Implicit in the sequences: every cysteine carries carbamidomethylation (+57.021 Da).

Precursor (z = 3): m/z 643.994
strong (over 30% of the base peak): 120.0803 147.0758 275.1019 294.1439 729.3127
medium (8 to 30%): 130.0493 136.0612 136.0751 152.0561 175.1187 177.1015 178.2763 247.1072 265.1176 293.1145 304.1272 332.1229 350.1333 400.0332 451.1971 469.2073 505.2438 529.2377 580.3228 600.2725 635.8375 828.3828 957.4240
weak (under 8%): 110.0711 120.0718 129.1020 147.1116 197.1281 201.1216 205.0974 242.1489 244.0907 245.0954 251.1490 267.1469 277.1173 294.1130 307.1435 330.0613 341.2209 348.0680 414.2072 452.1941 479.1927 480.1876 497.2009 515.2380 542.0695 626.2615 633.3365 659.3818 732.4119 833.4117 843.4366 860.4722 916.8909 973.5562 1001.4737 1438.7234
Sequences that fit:
* RAADDAEVEIQVKPTCK 99%
Monoisotopic mass: 1928.9626 Da; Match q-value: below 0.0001; From protein: Calsyntenin-3 (CLSTN3, Q9BQT9); Protein's organism: Homo sapiens; Observed mass: 1928.960 Da; Order not shown by the fragments: R1-D4, P14-T15
Ions assigned: 129.1020 y1-H2O; 147.1116 y1; 265.1176 b5^2; 307.1435 y2; 414.2072 b4; 505.2438 y4; 529.2377 b5; 600.2725 b6; 633.3365 y5; 729.3127 b7; 732.4119 y6; 828.3828 b8; 843.4366 y7-NH3; 860.4722 y7; 957.4240 b9; 973.5562 y8

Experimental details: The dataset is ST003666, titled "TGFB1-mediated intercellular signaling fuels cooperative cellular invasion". The sample was obtained from Homo sapiens. Recorded for this sample: material: conditioned medium; strain: leader subpopulation. Peptides were produced with trypsin as the protease. Instrument: Thermo Orbitrap Fusion Lumos Tribrid (fragmentation by HCD).